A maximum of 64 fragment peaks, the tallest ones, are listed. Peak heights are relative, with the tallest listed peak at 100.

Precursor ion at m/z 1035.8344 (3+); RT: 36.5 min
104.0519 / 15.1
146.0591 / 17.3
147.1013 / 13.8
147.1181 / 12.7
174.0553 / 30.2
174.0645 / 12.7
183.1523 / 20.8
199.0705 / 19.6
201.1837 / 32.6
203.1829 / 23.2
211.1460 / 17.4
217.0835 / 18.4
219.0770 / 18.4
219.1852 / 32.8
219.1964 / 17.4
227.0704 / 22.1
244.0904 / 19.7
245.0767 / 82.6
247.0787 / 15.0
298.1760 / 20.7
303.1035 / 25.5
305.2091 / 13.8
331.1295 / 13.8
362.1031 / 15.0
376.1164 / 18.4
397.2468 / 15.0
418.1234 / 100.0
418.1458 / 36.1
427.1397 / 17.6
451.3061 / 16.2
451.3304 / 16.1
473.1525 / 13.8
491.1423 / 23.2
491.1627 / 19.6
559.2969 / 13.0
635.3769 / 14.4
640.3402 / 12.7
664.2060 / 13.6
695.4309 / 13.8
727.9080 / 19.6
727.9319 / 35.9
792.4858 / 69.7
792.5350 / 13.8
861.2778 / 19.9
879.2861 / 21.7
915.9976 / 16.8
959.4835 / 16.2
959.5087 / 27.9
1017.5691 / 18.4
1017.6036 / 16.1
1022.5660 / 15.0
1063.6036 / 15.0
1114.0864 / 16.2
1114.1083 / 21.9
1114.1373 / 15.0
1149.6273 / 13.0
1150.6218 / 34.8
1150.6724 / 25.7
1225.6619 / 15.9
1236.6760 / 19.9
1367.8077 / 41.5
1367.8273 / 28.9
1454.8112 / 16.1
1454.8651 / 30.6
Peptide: [+42.0106]-MEDMDQSPLVSSSSDSPPRPQPPFK[+304.2054]
Probability correct: 99%
Close rivals: none
Modified residues: acetylation on the N-terminus and an iTRAQ 8-plex tag on K25 | Elemental formula: C126[13C]7H209N34[15N]O46S2 | Monoisotopic mass: 3104.4738 Da | Precursor mass error: +2.5 ppm | Explained intensity: 41% | Bond coverage: 12 of 24 | Protein: Reticulon (RTN4, A0ABI7VS56) | Residues the ladder does not order: M4-D5, Q6-S7, P8-V10, S12-D15, P17-R19, P20-Q21, P23-K25
Matched peaks: [(104.05, "imm. M"), (174.06, "b1"), (298.18, "int SPL"), (303.10, "b2"), (362.10, "int DMD"), (376.12, "int EDM"), (397.25, "int SPLV"), (418.12, "b3"), (491.14, "int EDMD"), (664.21, "b5"), (695.43, "y3"), (727.93, "y10^2+"), (792.49, "y4"), (861.28, "b7-18"), (879.29, "b7"), (916.00, "y14^2+"), (959.51, "y15^2+"), (1017.60, "y6"), (1114.11, "y18^2+"), (1367.81, "y9"), (1454.87, "y10")]

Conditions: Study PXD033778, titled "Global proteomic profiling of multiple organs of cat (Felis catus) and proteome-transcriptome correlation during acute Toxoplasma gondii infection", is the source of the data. Source species: Felis catus. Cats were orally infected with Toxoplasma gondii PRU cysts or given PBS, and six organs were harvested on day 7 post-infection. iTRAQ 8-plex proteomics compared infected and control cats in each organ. Recorded for this sample: time: 7 days post-infection. The proteins were cleaved with trypsin. The instrument was TripleTOF 5600.